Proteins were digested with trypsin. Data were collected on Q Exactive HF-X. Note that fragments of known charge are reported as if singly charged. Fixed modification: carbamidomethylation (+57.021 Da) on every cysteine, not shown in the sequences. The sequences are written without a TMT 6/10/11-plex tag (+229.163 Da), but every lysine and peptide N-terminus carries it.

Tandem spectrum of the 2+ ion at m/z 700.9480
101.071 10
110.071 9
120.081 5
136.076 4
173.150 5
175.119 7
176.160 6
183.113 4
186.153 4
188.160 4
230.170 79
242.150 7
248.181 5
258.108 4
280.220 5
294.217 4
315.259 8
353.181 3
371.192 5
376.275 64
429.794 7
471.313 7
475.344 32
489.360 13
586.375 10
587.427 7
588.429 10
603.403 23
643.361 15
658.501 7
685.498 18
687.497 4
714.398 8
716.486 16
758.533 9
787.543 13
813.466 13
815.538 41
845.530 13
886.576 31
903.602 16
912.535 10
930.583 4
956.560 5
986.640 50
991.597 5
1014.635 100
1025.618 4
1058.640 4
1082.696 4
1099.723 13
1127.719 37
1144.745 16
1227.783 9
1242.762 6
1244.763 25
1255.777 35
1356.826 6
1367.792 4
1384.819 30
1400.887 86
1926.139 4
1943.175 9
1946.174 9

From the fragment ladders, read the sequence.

Taking the precursor at m/z 700.9480 with its charge of 2+, we get a neutral mass of 1399.881 Da.

From a start of water plus a proton (19.018), the y ions read from the C-terminal end:
y1 376.275: +357.257 = K(+229.16)
y2 489.360: +113.085 = L/I
y3 588.429: +99.069 = V
y4 687.497: +99.068 = V
y5 758.533: +71.036 = A
y7 930.583: +172.050 = a gap consistent with D + G
y8 1058.640: +128.057 = Q
The gap from the last y ion to the whole peptide (MH+) is 342.25, which corresponds to L/I with the terminal +229.16

b series, read from the N-terminus, starting from a proton (1.007):
b2 471.313: +470.306 = a gap consistent with L/I + Q, after taking off the terminal +229.16
b4 643.361: +172.048 = a gap consistent with D + G
b5 714.398: +71.037 = A
b6 813.466: +99.068 = V
b7 912.535: +99.069 = V
b8 1025.618: +113.083 = L/I
(MH+ - H2O) less the final b ion: 357.26 = K(+229.16)

That gives LQ[gap 172.048]AVVLK; these steps do not settle the rest. I and L are not distinguished.

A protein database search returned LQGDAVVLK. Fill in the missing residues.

172.048: GD, 172.048 by calculation
Calculated mass 1399.880 Da; observed 1399.881 Da.

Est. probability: 0.99
Peak assignments: 101.071 is Imm-Q | 230.170 is whole tag | 315.259 is a1 | 376.275 is y1 | 471.313 is b2 | 489.360 is y2 | 588.429 is y3 | 643.361 is b4 | 687.497 is y4 | 714.398 is b5 | 758.533 is y5 | 813.466 is b6 | 912.535 is b7 | 930.583 is y7 | 1025.618 is b8 | 1058.640 is y8 | 1400.887 is precursor